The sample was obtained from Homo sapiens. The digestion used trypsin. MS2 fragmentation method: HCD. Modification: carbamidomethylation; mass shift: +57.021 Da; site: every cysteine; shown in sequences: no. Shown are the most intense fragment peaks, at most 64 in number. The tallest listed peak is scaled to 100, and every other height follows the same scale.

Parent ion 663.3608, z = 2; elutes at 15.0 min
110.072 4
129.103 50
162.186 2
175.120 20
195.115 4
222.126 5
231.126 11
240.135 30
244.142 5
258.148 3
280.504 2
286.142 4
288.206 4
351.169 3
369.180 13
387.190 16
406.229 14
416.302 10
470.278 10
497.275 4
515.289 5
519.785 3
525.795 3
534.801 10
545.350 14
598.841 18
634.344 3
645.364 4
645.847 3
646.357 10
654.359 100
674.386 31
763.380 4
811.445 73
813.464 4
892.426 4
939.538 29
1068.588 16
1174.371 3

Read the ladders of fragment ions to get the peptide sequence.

The precursor sits at m/z 663.3608 with charge 2+, so the neutral mass is 1324.707 Da.

y ions: C-terminus first, starting mass water plus a proton (19.018):
y1 175.120: +156.102 = R
y2 288.206: +113.086 = L/I
y3 416.302: +128.096 = K
y4 545.350: +129.048 = E
y5 674.386: +129.036 = E
y6 811.445: +137.059 = H
y7 939.538: +128.093 = K
y8 1068.588: +129.050 = E
From the final y ion to the whole peptide (MH+): 257.13 = a gap consistent with A + W, or E + K

b ions, from the N-terminus, starting at a proton (1.007):
b2 258.148: +257.141 = a gap consistent with E + K, or R + T
b3 387.190: +129.042 = E
b4 515.289: +128.099 = K

Combined: [gap 257.141]EKHEEKLR. These steps give only the mass of each gap. L = Leu or Ile.

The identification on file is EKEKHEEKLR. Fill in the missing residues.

257.141: EK, 257.138 by calculation
Total: 1324.710 Da calculated, 1324.707 Da from the precursor.

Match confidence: 90%
Peaks accounted for: Imm-H (110.072), y1 (175.120), b2-H2O (240.135), b2 (258.148), y2 (288.206), b3-H2O (369.180), b3 (387.190), y6++ (406.229), y3 (416.302), y7++ (470.278), b4-H2O (497.275), b4 (515.289), y8-H2O++ (525.795), y8++ (534.801), y4 (545.350), y9++ (598.841), b5-H2O (634.344), prec-H2O++ (654.359), y5 (674.386), b6-H2O (763.380), y6 (811.445), b7-H2O (892.426), y7 (939.538), y8 (1068.588)